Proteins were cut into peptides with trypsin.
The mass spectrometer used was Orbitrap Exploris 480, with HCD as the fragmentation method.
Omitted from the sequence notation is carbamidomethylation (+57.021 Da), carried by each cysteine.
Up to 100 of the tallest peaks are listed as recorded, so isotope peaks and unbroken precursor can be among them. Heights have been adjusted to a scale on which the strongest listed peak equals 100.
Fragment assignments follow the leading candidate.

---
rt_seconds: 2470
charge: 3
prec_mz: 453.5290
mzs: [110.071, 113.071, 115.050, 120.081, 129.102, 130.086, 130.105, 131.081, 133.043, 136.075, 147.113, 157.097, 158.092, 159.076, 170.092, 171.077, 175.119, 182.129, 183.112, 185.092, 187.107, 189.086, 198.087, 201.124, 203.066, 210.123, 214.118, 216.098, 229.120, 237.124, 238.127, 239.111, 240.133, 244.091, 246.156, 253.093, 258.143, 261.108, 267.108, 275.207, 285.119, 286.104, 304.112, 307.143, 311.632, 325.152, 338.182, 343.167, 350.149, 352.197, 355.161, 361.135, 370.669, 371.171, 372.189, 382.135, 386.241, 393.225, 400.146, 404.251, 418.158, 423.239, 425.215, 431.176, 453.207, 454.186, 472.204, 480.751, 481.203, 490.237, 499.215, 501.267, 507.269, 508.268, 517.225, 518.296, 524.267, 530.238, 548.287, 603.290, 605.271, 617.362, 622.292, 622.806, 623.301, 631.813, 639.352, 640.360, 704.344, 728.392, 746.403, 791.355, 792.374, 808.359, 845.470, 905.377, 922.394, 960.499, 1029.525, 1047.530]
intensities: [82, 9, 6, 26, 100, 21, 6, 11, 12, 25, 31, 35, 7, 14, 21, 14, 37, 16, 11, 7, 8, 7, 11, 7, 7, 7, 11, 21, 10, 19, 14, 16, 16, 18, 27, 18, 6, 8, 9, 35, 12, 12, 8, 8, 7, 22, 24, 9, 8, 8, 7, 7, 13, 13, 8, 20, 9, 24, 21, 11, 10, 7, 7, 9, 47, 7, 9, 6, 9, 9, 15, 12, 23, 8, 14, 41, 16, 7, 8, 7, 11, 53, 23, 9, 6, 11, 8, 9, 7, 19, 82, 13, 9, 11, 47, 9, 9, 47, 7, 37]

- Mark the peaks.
    175.119 y1 +R
  246.156 y2 +A
  393.225 y3 +F
  507.269 y4 +N
  622.292 y5 +D
  808.359 y7 +GE
  922.394 y8 +N
  530.238 y9++ +H
  185.092 b2 +SP
  158.092 y1-NH3
  490.237 y4-NH3
  605.271 y5-NH3
  905.377 y8-NH3
  267.108 b5-H2O++
  157.097 a2
  110.071 imm(H)
  120.081 imm(F)
  508.268 y4 13C
  623.301 y5 13C

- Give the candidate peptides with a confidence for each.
  SPDHNGEDNFAR
Probability: 99%